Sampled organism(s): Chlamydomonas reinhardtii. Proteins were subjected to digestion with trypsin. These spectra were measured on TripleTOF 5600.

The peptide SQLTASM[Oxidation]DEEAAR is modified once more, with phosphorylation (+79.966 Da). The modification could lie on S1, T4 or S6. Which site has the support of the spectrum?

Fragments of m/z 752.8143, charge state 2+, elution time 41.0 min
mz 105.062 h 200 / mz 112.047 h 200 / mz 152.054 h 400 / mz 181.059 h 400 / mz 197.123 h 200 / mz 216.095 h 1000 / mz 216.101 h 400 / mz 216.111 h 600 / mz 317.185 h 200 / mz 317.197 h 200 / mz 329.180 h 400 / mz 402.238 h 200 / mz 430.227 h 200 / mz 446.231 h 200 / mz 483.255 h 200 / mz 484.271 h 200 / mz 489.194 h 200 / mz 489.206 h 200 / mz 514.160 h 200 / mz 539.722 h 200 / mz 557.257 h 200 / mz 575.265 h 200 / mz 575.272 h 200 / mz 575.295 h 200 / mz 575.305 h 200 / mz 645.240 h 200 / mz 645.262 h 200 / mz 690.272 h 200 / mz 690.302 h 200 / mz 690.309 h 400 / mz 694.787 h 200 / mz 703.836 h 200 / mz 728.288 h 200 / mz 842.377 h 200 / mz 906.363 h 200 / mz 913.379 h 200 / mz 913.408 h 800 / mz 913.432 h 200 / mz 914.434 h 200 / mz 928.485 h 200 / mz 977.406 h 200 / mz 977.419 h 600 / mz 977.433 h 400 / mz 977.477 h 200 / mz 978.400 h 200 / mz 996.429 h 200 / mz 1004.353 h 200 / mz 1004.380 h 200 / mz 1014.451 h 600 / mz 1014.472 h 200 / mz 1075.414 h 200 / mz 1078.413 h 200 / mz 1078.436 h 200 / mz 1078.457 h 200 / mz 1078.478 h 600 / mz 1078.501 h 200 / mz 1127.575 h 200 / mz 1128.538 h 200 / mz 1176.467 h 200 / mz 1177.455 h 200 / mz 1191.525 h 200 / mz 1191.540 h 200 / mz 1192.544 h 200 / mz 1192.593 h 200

The ions b4 at 430.227 and y8 at 1004.353 fit S6 and not T4. S6 fits b2 at 216.101, b3 at 329.180 and b4 at 430.227; the alternative, S1, fails to. Result: site S6, SQLTAS[Phospho]M[Oxidation]DEEAAR.

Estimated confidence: 99%
Assignments: y3 = 317.197; y4 = 446.231; y5 = 575.272; y6 = 690.302; y8 = 1004.353; y11²⁺ = 645.262; b2 = 216.101; b3 = 329.180; b4 = 430.227; y5-H2O = 557.257; y8-H3PO4 = 906.363; y9-H3PO4 = 977.406; y9-H3PO4²⁺ = 489.206; y10-H3PO4 = 1078.457; y10-H3PO4²⁺ = 539.722; y11-H3PO4 = 1191.525; b5-H2O = 483.255